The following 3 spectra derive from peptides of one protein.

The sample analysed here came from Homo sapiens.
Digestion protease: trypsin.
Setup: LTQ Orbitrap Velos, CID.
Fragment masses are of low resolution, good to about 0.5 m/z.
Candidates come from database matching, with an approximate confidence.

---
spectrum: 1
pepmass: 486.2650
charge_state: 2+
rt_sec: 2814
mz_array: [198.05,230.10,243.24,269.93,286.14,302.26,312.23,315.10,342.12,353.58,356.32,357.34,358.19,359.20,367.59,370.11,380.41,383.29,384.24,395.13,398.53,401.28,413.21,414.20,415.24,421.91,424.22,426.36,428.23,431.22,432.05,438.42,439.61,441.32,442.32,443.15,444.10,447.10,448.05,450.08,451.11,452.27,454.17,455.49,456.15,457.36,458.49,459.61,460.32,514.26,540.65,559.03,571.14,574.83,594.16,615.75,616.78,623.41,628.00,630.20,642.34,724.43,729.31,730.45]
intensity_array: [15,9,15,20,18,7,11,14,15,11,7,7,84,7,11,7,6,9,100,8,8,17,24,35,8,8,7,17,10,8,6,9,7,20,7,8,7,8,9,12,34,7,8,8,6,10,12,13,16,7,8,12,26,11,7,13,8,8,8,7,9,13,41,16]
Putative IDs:
#1 LESAGLGYR(+6) - high
Ion assignments: 514.26 (y(4)), 642.34 (y(6)), 729.31 (y(7)), 243.24 (b(2)), 312.23 (b(3)-H2O), 302.26 (a(3)), 383.29 (b(4)-H2O or y(3)-H2O), 401.28 (y(3) or b(4)), 730.45 (y(7) M+1)

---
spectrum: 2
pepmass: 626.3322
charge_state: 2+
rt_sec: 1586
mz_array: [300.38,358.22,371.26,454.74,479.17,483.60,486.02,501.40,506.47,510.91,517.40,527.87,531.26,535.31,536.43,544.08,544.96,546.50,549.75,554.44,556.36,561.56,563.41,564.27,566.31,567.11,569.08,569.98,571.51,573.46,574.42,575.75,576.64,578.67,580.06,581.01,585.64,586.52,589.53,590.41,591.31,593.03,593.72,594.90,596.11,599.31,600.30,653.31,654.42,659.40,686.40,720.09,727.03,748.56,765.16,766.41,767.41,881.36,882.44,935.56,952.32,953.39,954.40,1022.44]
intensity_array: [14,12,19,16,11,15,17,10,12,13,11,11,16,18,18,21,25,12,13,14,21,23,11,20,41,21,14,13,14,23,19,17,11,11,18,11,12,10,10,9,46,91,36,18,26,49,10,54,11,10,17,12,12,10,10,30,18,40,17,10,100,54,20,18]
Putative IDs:
#1 YK(+8)ADLSPENAK(+8) - high
Ion assignments: 566.31 (y(5)), 653.31 (y(6)), 766.41 (y(7)), 881.36 (y(8)), 952.32 (y(9)), 544.96 (y(10)++), 371.26 (b(3)), 599.31 (b(5)), 686.40 (b(6)), 567.11 (y(5) M+1), 600.30 (b(5) M+1), 654.42 (y(6) M+1), 767.41 (y(7) M+1), 882.44 (y(8) M+1), 953.39 (y(9) M+1)

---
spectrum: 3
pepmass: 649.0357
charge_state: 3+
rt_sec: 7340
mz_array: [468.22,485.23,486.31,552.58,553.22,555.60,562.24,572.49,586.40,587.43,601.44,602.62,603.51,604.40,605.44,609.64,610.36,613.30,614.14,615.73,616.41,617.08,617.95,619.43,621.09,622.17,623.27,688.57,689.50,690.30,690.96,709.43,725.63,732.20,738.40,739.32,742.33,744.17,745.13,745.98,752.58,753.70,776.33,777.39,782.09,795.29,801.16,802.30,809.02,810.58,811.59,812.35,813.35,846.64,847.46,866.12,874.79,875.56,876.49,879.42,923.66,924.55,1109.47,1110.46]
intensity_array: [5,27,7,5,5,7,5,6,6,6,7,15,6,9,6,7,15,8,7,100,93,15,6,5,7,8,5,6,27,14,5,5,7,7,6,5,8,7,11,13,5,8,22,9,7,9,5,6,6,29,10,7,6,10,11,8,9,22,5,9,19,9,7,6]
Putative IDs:
#1 VPELQGLVTEHVFLLDK(+8) - high
Ion assignments: 742.33 (y(6)), 879.42 (y(7)), 1109.47 (y(9)), 810.58 (y(14)++), 874.79 (y(15)++), 923.66 (y(16)++), 616.41 (y(16)+++), 602.62 (b(11)++), 782.09 (b(14)++), 745.13 (y(13)-H2O++), 866.12 (y(15)-H2O++), 1110.46 (y(9) M+1)

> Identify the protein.
E3 ubiquitin-protein ligase RNF213 (RNF213, Q63HN8).